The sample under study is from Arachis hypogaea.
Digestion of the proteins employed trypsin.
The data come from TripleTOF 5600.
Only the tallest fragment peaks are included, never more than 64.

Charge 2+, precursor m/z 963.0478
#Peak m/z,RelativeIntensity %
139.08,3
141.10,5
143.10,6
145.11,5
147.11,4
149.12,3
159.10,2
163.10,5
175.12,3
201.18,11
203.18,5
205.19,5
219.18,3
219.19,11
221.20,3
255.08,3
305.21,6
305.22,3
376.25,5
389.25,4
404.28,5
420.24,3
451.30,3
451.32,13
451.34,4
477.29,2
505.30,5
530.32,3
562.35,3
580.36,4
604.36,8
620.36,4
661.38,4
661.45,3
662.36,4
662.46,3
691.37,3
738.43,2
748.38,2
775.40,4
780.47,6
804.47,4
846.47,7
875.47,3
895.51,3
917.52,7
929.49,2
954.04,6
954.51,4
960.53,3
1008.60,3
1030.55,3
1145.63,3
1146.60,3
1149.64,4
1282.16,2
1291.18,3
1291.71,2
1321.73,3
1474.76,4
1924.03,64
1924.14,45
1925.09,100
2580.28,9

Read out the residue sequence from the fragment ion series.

The precursor ion at m/z 963.0478 carries charge 2+, so its neutral mass is 1924.081 Da.

For the y series, read from the C-terminus and start from water plus a proton (19.018):
y1 451.32: +432.30 = K(+304.21)
y2 580.36: +129.04 = E
y4 780.47: +200.11 = perhaps L/I + S, or T + V (order unknown)
y5 895.51: +115.04 = D
y6 1008.60: +113.09 = L/I
y 1321.73: +313.13 = a stretch of undetermined residues
From the last y ion to the intact peptide (MH+): 603.36 = perhaps L/I + W, after taking off the terminal +304.21 (order unknown)

b series (read from the N-terminus; start 1.007, a proton):
b1 376.25: +375.24 = A with the terminal +304.21
b2 505.30: +129.05 = E
b3 604.36: +99.06 = V
b4 661.38: +57.02 = G
b6 846.47: +185.09 = perhaps A + N, or G + Q (order unknown)
b7 917.52: +71.05 = A
b9 1145.63: +228.11 = perhaps D + L/I, or E + V, or M + P (order unknown)

So far the sequence reads (+304.21)-AEVG(185.09 Da)ALD(200.11 Da)EK(+304.21), with masses in place of the unread parts. Mass does not tell L from I, so L stands for either.

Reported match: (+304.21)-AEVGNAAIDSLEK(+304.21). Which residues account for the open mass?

NA accounts for the 185.09 gap (calc. 185.080).
SL accounts for the 200.11 gap (calc. 200.116).
The whole peptide comes to 1924.073 Da, against 1924.081 measured.

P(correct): 0.99
Fragment annotation: {"y1": 451.32, "y2": 580.36, "y4": 780.47, "y5": 895.51, "y6": 1008.60, "y10": 1321.73, "b1": 376.25, "b2": 505.30, "b3": 604.36, "b4": 661.38, "b6": 846.47, "b7": 917.52, "b9": 1145.63, "b12": 1474.76, "y2-18": 562.35, "a2": 477.29, "prec-18^2+": 954.04, "prec-17^2+": 954.51, "prec": 1925.09}